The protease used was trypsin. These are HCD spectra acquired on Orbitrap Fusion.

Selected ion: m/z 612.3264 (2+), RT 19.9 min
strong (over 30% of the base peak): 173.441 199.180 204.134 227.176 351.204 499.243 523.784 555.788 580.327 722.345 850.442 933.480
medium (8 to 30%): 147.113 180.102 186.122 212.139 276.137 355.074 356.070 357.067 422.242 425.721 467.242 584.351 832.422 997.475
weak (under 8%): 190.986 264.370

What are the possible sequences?
ILM[Oxidation]KGNEAFGK (99%)

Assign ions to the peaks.
722.345 y7; 850.442 y8; 199.180 a2; 933.480 y9-CH4SO; 204.134 y2; 523.784 y10-CH4SO^2; 227.176 b2; 351.204 y3; 555.788 y10^2; 499.243 y9^2; 580.327 prec-CH4SO^2; 997.475 y9; 147.113 y1; 467.242 y9-CH4SO^2; 422.242 y4; 276.137 M[Oxidation]K internal; 832.422 y8-H2O; 186.122 y2-H2O; 425.721 y8^2

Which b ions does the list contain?
b2.